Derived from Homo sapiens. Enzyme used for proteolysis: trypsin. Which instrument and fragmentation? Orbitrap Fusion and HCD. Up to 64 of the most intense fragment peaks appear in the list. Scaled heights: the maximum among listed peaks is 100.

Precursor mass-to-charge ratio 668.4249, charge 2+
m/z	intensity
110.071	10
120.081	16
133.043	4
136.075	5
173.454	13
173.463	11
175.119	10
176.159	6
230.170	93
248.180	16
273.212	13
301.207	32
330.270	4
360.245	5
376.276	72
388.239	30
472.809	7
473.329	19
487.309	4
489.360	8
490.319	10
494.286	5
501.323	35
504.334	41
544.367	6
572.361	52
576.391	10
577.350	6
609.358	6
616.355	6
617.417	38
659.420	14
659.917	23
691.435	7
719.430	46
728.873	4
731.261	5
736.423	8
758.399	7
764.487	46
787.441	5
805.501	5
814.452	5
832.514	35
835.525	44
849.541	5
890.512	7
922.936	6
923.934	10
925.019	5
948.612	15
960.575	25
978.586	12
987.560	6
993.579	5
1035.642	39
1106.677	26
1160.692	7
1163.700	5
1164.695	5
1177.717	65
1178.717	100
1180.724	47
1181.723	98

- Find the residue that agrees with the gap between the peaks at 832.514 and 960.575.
  A difference of 128.061 is observed; it matches glutamine (Q), residue mass 128.059.

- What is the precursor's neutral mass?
  Neutral mass = 2 × (m/z − 1.00728) = 1334.835 Da.

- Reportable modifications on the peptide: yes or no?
  Yes. Modification list: a TMT 6/10/11-plex tag on the N-terminus and a TMT 6/10/11-plex tag on K8.

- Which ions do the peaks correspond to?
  [(230.170, "tag ion"), (376.276, "y1"), (572.361, "b4"), (764.487, "y4"), (719.430, "b5"), (835.525, "y5"), (504.334, "y2"), (1035.642, "y7"), (617.417, "y3"), (501.323, "b3"), (832.514, "b6"), (301.207, "b1"), (388.239, "b2"), (960.575, "b7"), (473.329, "a3"), (120.081, "imm(F)"), (948.612, "y6"), (659.420, "p-H2O++"), (273.212, "a1"), (691.435, "a5"), (544.367, "a4"), (360.245, "a2"), (487.309, "y2-NH3")]

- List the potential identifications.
  [TMT6plex]-ASLAFLQK[TMT6plex] (99%)

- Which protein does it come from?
  Platelet-activating factor acetylhydrolase (PLA2G7, Q13093), residues 387 to 394.

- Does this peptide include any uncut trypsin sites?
  It has none.

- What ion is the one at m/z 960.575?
  m/z 960.575 is labelled b7, which refers to the first 7 residues (ASLAFLQ), charge 1+.

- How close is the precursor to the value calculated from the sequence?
  The error is +1.9 ppm, given a calculated m/z of 668.4237.